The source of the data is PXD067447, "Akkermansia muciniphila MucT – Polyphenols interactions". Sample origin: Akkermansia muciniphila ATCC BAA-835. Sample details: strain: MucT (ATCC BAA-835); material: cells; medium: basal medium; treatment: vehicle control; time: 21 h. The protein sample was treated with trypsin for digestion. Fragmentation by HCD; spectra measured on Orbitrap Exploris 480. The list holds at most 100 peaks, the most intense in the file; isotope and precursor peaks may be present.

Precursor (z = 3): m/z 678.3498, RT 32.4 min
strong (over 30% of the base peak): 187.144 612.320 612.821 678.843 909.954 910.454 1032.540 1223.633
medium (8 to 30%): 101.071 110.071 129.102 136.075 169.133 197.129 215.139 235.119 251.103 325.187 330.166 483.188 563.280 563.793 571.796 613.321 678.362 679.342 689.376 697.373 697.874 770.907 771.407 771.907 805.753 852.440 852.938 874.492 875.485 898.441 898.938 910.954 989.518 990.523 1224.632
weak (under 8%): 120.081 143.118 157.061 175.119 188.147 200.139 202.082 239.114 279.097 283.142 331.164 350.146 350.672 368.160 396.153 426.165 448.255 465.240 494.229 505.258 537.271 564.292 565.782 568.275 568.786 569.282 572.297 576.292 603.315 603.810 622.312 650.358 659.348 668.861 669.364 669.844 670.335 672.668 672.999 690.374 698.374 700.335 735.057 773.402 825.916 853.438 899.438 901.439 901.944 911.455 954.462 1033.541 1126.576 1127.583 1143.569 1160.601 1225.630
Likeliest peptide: TLDYFGLPHDGKIANLCR (prob. 0.99)
PTMs: none | Elemental formula: C91H141N25O26S | From protein: NADH-quinone oxidoreductase subunit H (nuoH, B2ULY6) | Position in protein: 83-100 | Taxon: Akkermansia muciniphila
Marked peaks:
- Imm-H, 110.071
- Imm-F, 120.081
- Imm-Y, 136.075
- y1, 175.119
- a2, 187.144
- a2 M+1, 188.147
- b2-H2O, 197.129
- b2, 215.139
- internal PH, 235.119
- internal DY-CO, 251.103
- internal DY, 279.097
- b3, 330.166
- internal PHD, 350.146
- internal YFG, 368.160
- internal DYF, 426.165
- internal DYFG, 483.188
- y4, 505.258
- y10++, 563.793
- y10++ M+1, 564.292
- y5, 576.292
- y11-H2O++, 603.315
- y11++, 612.320
- y11++ M+1, 612.821
- y11++ M+2, 613.321
- y12++, 668.861
- y12++ M+1, 669.364
- parent-NH3+++, 672.668
- parent-NH3+++ M+1, 672.999
- y6, 689.376
- y6 M+1, 690.374
- y13++, 697.373
- y13++ M+1, 697.874
- y13++ M+2, 698.374
- y14++, 770.907
- y14++ M+1, 771.407
- y14++ M+2, 771.907
- y15++, 852.440
- y15++ M+1, 852.938
- y15++ M+2, 853.438
- y8, 874.492
- y16-NH3++, 901.439
- y16-NH3++ M+1, 901.944
- y16++, 909.954
- y16++ M+1, 910.454
- y16++ M+2, 910.954
- y16++ M+3, 911.455
- y9, 989.518
- y9 M+1, 990.523
- y10, 1126.576
- y10 M+1, 1127.583
- y11, 1223.633
- y11 M+1, 1224.632
- y11 M+2, 1225.630